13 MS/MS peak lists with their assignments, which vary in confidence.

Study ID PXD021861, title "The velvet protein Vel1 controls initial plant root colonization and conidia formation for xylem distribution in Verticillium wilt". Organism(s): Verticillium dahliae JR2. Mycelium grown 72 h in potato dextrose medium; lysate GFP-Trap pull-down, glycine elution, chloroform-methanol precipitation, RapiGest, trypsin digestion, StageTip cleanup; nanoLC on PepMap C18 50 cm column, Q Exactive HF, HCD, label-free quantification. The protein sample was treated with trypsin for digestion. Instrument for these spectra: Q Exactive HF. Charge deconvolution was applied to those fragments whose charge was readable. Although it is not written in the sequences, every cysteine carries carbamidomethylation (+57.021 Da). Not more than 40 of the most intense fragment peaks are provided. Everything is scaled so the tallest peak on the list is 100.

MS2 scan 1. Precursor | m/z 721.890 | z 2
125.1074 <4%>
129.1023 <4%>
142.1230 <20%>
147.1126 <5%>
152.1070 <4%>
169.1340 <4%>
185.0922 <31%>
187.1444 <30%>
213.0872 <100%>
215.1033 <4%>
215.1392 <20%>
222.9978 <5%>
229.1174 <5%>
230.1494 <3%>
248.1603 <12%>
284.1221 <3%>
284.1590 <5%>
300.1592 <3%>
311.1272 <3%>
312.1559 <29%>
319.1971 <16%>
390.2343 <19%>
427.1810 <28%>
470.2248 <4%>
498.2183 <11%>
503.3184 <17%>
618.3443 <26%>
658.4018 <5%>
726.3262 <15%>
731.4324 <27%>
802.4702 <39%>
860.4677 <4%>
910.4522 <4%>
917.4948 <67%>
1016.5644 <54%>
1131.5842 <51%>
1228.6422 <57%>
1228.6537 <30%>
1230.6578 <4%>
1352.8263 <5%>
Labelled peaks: y1-H2O at 129.1023, y1 at 147.1126, int PD-CO at 185.0922, a2 at 187.1444, int PD at 213.0872, int DV at 215.1033, b2 at 215.1392, int LD at 229.1174, y2-H2O at 230.1494, y2 at 248.1603, int PDV at 312.1559, y3 at 319.1971, y4 at 390.2343, int PDVD at 427.1810, int PDVDA at 498.2183, y5 at 503.3184, y6 at 618.3443, y7 at 731.4324, y8 at 802.4702, y9 at 917.4948, y10 at 1016.5644, y11 at 1131.5842, y12 at 1228.6422
Proposed peptides: {"LTPDVDALDIAATK": "confident, 99%"}
Protein: Large ribosomal subunit protein uL23 N-terminal domain-containing protein (BJF96_g4619, A0A2J8ECE3) | Precursor neutral mass: 1441.765 Da

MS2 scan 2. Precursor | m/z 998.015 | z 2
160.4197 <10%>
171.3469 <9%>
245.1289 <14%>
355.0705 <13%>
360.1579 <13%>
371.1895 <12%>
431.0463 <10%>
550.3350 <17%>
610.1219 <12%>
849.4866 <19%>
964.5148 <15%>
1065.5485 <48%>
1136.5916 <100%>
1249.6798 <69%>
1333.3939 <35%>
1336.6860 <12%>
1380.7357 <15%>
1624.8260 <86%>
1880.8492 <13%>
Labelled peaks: int PF at 245.1289, int DPF at 360.1579, b4 at 371.1895, y4 at 550.3350, y7 at 849.4866, y8 at 964.5148, y9 at 1065.5485, y10 at 1136.5916, y11 at 1249.6798, y12 at 1380.7357, y14 at 1624.8260
Proposed peptides: {"AALDPFMLATDLADYLVR": "fairly confident, 90%"}
Precursor neutral mass: 1994.015 Da

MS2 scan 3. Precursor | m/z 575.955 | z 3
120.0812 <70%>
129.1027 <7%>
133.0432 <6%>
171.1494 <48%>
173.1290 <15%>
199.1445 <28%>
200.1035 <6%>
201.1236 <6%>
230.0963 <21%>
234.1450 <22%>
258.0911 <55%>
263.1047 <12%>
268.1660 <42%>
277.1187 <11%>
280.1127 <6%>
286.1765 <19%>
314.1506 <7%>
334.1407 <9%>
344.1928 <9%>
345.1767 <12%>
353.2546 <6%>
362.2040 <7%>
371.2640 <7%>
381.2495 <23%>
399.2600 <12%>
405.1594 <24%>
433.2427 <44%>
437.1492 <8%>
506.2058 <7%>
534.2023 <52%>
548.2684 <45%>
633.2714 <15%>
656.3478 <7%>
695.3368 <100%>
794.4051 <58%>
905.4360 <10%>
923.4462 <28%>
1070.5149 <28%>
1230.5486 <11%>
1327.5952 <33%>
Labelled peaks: F immonium at 120.0812, y1-H2O at 129.1027, C(cam) immonium at 133.0432, a2 at 171.1494, int SI-CO at 173.1290, b2 at 199.1445, int AQ at 200.1035, int SI at 201.1236, int PC-CO at 230.0963, y2 at 234.1450, int PC at 258.0911, int FD at 263.1047, b3-H2O at 268.1660, int FE at 277.1187, b3 at 286.1765, int FDA at 334.1407, y3-H2O at 344.1928, y3-NH3 at 345.1767, y3 at 362.2040, a4 at 371.2640, b4-H2O at 381.2495, b4 at 399.2600, int PCF at 405.1594, y4 at 433.2427, int CFE at 437.1492, int PCFE at 534.2023, y5 at 548.2684, int PCFEV at 633.2714, b6 at 656.3478, y6 at 695.3368, y7 at 794.4051, y8-H2O at 905.4360, y8 at 923.4462, y9 at 1070.5149, y10 at 1230.5486, y11 at 1327.5952
Proposed peptides: {"VVSIPCFEVFDAQSK": "confident, 99%"}
Protein: Transketolase (BJF96_g2608, A0A2J8FS45) | Precursor neutral mass: 1724.843 Da

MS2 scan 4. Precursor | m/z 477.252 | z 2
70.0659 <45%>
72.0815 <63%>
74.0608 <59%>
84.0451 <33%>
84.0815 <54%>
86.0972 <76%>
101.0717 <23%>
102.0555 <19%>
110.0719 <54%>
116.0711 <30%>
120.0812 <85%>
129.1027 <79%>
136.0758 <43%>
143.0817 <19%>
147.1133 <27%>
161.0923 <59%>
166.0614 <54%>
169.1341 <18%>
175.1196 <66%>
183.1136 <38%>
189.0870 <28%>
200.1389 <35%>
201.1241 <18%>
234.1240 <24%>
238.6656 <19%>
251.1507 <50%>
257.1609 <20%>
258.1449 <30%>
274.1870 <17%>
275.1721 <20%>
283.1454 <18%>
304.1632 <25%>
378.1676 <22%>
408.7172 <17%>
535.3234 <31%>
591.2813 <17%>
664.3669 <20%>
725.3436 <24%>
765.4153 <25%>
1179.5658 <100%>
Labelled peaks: a1 at 74.0608, E-H2O immonium at 84.0451, K-NH3 immonium at 84.0815, L/I immonium at 86.0972, Q immonium at 101.0717, E immonium at 102.0555, F immonium at 120.0812, y1-H2O at 129.1027, y1 at 147.1133, a2 at 161.0923, b2 at 189.0870, y2-H2O at 257.1609, y2-NH3 at 258.1449, y2 at 275.1721, int TEF at 378.1676, y4 at 535.3234, y5 at 664.3669, y6 at 765.4153
Proposed peptides: {"TSTEFLQK": "confident, 99%"}
Precursor neutral mass: 952.489 Da

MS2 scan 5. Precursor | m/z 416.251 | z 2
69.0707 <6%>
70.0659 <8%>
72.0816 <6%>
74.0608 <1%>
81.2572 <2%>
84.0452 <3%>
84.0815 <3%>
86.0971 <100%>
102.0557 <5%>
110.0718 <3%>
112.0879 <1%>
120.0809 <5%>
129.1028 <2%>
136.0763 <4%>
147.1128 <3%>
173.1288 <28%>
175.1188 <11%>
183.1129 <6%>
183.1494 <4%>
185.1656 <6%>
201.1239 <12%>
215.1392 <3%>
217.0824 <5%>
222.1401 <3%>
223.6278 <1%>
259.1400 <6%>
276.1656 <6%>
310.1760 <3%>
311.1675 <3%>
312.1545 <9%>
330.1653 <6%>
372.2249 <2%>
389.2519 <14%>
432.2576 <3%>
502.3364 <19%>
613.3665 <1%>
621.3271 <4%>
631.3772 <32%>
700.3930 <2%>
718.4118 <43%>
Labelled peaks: T immonium at 74.0608, E-H2O immonium at 84.0452, L/I immonium at 86.0971, E immonium at 102.0557, R-NH3 immonium at 112.0879, a2 at 173.1288, y1 at 175.1188, b2-H2O at 183.1129, b2 at 201.1239, int LT at 215.1392, int SE at 217.0824, y2-NH3 at 259.1400, y2 at 276.1656, b3-H2O at 312.1545, b3 at 330.1653, y3-NH3 at 372.2249, y3 at 389.2519, y4 at 502.3364, y5-H2O at 613.3665, y5 at 631.3772, y6-H2O at 700.3930, y6 at 718.4118
Proposed peptides: {"ISELLTR": "confident, 98%"}
Precursor neutral mass: 830.487 Da

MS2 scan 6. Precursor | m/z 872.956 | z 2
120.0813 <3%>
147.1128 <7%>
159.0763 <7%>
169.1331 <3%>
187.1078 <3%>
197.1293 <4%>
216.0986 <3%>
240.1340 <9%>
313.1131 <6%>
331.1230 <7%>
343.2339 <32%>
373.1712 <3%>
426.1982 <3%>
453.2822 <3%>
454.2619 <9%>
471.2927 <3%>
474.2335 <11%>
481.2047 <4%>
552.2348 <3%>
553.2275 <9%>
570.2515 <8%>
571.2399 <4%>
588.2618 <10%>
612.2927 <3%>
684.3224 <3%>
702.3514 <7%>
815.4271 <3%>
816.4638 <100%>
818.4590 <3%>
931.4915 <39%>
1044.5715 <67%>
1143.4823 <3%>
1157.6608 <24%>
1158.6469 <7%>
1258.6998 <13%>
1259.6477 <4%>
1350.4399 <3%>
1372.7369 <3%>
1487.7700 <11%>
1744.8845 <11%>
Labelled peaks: F immonium at 120.0813, y1 at 147.1128, b2 at 159.0763, int PV-CO at 169.1331, int SV at 187.1078, int PV at 197.1293, int NT at 216.0986, b3-H2O at 240.1340, int DNT-H2O at 313.1131, int DNT at 331.1230, y3 at 343.2339, b4 at 373.1712, y4-H2O at 453.2822, y4-NH3 at 454.2619, y4 at 471.2927, int PTFQ at 474.2335, b6-H2O at 570.2515, b6-NH3 at 571.2399, b6 at 588.2618, b7-NH3 at 684.3224, y7 at 816.4638, y8 at 931.4915, y9 at 1044.5715, y10 at 1157.6608, y11 at 1258.6998, y12 at 1372.7369, y13 at 1487.7700
Proposed peptides: {"ASVDNTILDPTFQPVK": "confident, 99%"}
Protein: 26S proteasome regulatory subunit RPN2 (BJF96_g937, A0A2J8FT30) | Precursor neutral mass: 1743.897 Da

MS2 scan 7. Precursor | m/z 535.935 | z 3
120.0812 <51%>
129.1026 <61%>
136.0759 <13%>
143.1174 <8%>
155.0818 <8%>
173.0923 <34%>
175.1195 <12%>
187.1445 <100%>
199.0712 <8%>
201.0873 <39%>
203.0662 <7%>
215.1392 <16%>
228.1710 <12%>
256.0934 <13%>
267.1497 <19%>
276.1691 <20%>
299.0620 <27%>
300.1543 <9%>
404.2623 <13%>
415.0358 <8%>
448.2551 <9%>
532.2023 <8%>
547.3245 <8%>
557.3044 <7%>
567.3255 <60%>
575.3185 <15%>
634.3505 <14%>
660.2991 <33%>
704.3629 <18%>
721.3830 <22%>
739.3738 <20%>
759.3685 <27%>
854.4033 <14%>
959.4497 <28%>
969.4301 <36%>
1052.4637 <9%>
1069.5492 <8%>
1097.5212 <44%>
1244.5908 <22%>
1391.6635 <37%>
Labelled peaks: F immonium at 120.0812, b2²⁺ at 129.1026, Y immonium at 136.0759, y2-H2O at 228.1710, b4 at 567.3255, b6 at 739.3738
Proposed peptides: {"KKYFDGEDMFVVK": "leaning, 80%"}
Precursor neutral mass: 1604.783 Da

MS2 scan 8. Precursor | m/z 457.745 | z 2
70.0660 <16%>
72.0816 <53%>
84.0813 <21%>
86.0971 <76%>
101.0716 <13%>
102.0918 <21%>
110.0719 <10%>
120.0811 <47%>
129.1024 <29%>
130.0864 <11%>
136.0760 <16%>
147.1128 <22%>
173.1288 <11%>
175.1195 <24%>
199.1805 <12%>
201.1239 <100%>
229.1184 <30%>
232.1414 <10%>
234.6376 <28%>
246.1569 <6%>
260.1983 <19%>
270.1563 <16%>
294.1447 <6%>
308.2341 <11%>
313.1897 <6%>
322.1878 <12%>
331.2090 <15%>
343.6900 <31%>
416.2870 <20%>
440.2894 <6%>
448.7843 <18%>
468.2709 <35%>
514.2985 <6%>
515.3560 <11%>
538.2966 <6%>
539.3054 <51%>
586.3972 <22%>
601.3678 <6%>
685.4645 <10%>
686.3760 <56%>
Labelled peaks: V immonium at 72.0816, L/I immonium at 86.0971, H immonium at 110.0719, F immonium at 120.0811, y1 at 175.1195, a2 at 201.1239, b2 at 229.1184, y2 at 232.1414, y4²⁺ at 234.6376, y5²⁺ at 270.1563, y3 at 331.2090, y6²⁺ at 343.6900, y4 at 468.2709, y5 at 539.3054, y6 at 686.3760
Proposed peptides: {"DIFAHVGR": "confident, 99%"}
Protein: NIMA-interacting protein TinC (BJF96_g4267, A0A2J8D4H3) | Precursor neutral mass: 913.475 Da

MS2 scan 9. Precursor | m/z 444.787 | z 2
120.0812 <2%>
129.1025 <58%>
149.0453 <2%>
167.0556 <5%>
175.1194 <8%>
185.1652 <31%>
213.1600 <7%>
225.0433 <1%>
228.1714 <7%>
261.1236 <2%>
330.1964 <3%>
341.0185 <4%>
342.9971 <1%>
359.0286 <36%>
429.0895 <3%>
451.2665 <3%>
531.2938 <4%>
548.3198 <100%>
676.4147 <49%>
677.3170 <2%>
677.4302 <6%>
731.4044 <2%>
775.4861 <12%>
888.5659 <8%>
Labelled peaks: y1 at 175.1194, a2 at 185.1652, b2 at 213.1600, int VK at 228.1714, int PY at 261.1236, y5-NH3²⁺ at 330.1964, y3 at 451.2665, y4-NH3 at 531.2938, y4 at 548.3198, y5 at 676.4147, y6 at 775.4861, precursor at 888.5659
Proposed peptides: {"IVKPYLR": "confident, 99%"}
Protein: Thioredoxin domain-containing protein (BJF96_g930, A0A2J8EDF3) | Precursor neutral mass: 887.559 Da

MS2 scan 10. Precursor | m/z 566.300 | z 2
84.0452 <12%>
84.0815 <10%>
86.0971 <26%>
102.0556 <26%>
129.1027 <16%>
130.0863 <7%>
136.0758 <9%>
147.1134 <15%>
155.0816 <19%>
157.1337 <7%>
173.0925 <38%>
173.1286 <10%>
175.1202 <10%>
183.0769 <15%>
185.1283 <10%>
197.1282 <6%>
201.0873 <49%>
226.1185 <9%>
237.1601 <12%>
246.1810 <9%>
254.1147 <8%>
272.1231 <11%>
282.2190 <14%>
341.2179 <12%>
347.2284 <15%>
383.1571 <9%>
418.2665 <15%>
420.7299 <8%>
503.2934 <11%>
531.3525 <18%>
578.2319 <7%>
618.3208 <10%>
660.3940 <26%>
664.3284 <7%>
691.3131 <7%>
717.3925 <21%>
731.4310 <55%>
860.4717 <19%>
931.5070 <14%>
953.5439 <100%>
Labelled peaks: E-H2O immonium at 84.0452, K-NH3 immonium at 84.0815, L/I immonium at 86.0971, a1 at 102.0556, y1-H2O at 129.1027, y1-NH3 at 130.0863, y1 at 147.1134, int LA-CO at 157.1337, a2 at 173.0925, b2-H2O at 183.0769, int LA at 185.1283, b2 at 201.0873, y2 at 246.1810, b3-H2O at 254.1147, b3 at 272.1231, y3 at 347.2284, b4-H2O at 383.1571, y4 at 418.2665, y5 at 531.3525, y6 at 660.3940, y7 at 731.4310, y8 at 860.4717, y9 at 931.5070
Proposed peptides: {"EAAEAELATVK": "confident, 99%"}
Precursor neutral mass: 1130.585 Da

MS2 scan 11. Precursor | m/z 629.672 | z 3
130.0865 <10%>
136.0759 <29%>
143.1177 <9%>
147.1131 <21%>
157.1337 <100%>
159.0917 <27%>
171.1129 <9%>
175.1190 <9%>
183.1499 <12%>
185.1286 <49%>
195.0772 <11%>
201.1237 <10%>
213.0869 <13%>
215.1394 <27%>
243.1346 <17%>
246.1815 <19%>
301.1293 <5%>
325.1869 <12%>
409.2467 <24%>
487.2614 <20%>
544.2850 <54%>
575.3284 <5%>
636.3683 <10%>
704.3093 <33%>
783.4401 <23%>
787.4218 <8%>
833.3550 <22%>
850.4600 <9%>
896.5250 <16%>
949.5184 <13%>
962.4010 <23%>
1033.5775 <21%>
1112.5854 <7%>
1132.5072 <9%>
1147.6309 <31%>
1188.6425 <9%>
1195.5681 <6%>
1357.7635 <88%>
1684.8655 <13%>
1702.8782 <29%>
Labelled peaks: y1-NH3 at 130.0865, Y immonium at 136.0759, y1 at 147.1131, a2 at 157.1337, b2 at 185.1286, int DP at 213.0869, int LE-CO at 215.1394, int LE at 243.1346, y2 at 246.1815, int PIN at 325.1869, y3 at 409.2467, int PINHL at 575.3284, y5 at 636.3683, y6 at 783.4401, y13²⁺ at 787.4218, y7 at 896.5250, y8 at 1033.5775, y9 at 1147.6309, y11 at 1357.7635, y14-H2O at 1684.8655, y14 at 1702.8782
Proposed peptides: {"ALETDPINHLFQVYVK": "confident, 99%"}
Precursor neutral mass: 1885.994 Da

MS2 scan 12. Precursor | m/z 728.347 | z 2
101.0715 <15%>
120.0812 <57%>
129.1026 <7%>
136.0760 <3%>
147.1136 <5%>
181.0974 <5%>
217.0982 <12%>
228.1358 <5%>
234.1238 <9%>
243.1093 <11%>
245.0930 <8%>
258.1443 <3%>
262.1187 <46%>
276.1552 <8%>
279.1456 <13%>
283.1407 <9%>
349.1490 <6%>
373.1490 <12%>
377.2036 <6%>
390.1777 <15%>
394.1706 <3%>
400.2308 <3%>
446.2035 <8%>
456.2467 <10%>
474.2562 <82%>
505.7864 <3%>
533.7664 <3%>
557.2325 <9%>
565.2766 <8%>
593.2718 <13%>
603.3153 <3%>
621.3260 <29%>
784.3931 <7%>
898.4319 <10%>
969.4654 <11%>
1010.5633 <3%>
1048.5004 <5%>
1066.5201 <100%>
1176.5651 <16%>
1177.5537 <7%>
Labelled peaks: Q immonium at 101.0715, F immonium at 120.0812, y1-H2O at 129.1026, Y immonium at 136.0760, y1 at 147.1136, a2 at 234.1238, int NQ at 243.1093, b2-NH3 at 245.0930, y2-H2O at 258.1443, b2 at 262.1187, y2 at 276.1552, int PAN at 283.1407, int ANY at 349.1490, b3-NH3 at 373.1490, y3 at 377.2036, b3 at 390.1777, int PANY at 446.2035, y4-H2O at 456.2467, y4 at 474.2562, y9²⁺ at 533.7664, int PANYF at 593.2718, y5-H2O at 603.3153, y5 at 621.3260, y6 at 784.3931, y7 at 898.4319, y8 at 969.4654, y9-H2O at 1048.5004, y9 at 1066.5201, y10-H2O at 1176.5651, y10-NH3 at 1177.5537
Proposed peptides: {"FNQPANYFPTEK": "confident, 99%"}
Protein: NADP-dependent oxidoreductase domain-containing protein (BJF96_g1088, A0A2J8CTC6) | Precursor neutral mass: 1454.679 Da

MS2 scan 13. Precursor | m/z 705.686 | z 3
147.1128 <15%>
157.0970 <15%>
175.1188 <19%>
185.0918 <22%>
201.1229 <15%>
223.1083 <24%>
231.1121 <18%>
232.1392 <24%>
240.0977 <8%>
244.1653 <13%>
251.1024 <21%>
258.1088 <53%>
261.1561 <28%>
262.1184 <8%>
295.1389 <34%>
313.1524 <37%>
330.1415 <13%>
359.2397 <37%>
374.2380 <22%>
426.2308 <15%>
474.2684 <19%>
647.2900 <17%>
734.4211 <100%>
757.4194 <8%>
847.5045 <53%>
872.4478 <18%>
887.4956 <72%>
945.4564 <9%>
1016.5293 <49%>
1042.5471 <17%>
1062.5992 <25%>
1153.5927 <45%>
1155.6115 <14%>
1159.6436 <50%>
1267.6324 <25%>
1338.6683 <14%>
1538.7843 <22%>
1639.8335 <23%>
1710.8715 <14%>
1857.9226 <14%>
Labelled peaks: y1 at 175.1188, b3-H2O at 240.0977, b3 at 258.1088, y3 at 359.2397, y4 at 474.2684, y9 at 887.4956, y10 at 1016.5293, y11 at 1153.5927, y12 at 1267.6324, y13 at 1338.6683, y15 at 1538.7843, y16 at 1639.8335, y17 at 1710.8715, y18 at 1857.9226
Proposed peptides: {"GAEFATSLANHEGGSLVDIAR": "confident, 99%"}
Protein: Clathrin heavy chain (BJF96_g10103, A0A2J8E1J3) | Precursor neutral mass: 2114.036 Da